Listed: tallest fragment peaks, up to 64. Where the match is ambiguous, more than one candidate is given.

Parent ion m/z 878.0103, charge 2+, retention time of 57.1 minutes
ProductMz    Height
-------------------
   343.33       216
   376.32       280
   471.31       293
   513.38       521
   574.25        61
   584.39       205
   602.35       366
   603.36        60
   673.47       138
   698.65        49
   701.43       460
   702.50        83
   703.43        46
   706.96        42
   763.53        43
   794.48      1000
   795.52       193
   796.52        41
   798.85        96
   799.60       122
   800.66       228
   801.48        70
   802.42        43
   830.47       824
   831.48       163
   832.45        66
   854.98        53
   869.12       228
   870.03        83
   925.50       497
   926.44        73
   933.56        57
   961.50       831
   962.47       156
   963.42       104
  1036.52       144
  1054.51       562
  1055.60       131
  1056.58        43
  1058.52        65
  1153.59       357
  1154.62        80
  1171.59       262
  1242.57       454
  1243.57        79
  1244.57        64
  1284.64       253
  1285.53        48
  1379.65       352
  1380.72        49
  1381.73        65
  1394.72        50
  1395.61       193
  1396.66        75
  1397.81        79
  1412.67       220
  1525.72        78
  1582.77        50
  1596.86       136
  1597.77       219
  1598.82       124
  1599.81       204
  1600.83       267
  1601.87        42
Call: [TMT6plex]-LQMVEMPLAHK[TMT6plex], confident, 99%
Elemental formula: C73[13C]8H137N17[15N]2O19S2 | Theoretical neutral mass: 1753.9989 Da | Precursor mass error: +4.1 ppm | Matched intensity: 78% | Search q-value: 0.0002 | Protein match: Serpin H1 (Serpinh1, P19324) | Protein positions: 252-262 | Observed mass: 1754.006 Da | Order not shown by the fragments: none
What each peak is: 794.48 y5; 961.50 b6; 830.47 b5; 1054.51 y7; 513.38 y2; 925.50 y6; 701.43 b4; 1242.57 b9; 602.35 b3; 1153.59 y8; 1379.65 b10; 471.31 b2; 376.32 y1; 1171.59 b8; 1284.64 y9; 869.12 precursor-H2O++; 1412.67 y10; 343.33 b1; 584.39 y3; 795.52 y5 M+1; 831.48 b5 M+1; 962.47 b6 M+1; 1036.52 y7-H2O; 673.47 a4; 1055.60 y7 M+1; 702.50 b4 M+1; 1243.57 b9 M+1; 926.44 y6 M+1; 1058.52 b7; 574.25 a3; 603.36 b3 M+1; 933.56 a6; 1394.72 y10-H2O; 1380.72 b10 M+1; 1285.53 y9 M+1; 706.96 y10++

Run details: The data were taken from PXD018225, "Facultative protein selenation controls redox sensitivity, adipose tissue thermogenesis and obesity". Source species: Mus musculus. The protease here was trypsin. Instrument = LTQ Orbitrap Velos; fragmentation = CID. Fragment masses are of low resolution, good to about 0.5 m/z.